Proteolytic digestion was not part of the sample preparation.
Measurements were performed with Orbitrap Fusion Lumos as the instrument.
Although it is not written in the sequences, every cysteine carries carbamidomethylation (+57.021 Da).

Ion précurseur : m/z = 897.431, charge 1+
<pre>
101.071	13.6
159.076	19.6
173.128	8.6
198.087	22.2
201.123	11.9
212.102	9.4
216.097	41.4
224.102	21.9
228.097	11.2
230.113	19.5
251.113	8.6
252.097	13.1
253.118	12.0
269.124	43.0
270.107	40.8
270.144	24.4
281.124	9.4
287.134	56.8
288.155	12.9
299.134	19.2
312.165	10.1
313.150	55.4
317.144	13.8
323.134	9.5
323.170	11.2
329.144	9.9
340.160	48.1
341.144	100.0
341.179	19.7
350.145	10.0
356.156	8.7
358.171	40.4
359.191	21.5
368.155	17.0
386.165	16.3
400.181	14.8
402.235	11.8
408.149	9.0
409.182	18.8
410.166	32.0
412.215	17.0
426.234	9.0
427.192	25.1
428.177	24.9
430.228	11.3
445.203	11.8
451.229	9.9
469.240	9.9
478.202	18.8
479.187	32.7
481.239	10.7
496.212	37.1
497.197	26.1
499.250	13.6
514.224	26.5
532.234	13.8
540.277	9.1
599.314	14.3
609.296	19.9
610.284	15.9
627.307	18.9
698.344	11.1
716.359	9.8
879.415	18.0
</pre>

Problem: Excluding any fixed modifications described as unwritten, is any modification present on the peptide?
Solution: No, none.

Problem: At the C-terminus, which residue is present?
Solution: Tyrosine, written Y.

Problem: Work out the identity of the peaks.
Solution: 253.118 [y2 +AY], 216.097 [b2 +QS], 287.134 [b3 +A], 358.171 [b4 +A], 445.203 [b5 +S], 532.234 [b6 +S], 716.359 [b8 +LA], 340.160 [b4-H2O], 341.144 [b4-NH3], 427.192 [b5-H2O], 428.177 [b5-NH3], 514.224 [b6-H2O], 627.307 [b7-H2O], 698.344 [b8-H2O], 101.071 [a1], 879.415 [precursor-H2O], 212.102 [internal-SAA-H2O], 230.113 [internal-SAA], 270.144 [internal-SSL-H2O], 288.155 [internal-SSL], 317.144 [internal-SAAS], 359.191 [internal-ASSL]

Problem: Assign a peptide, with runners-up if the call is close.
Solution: QSAASSLAY (99%)

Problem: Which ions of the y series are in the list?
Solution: y2.

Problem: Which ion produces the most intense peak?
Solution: Peak m/z 341.144 -> b4-NH3: the first 4 residues (QSAA), charge 1+ after loss of ammonia.

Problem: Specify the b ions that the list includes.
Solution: b2, b3, b4, b5, b6 and b8.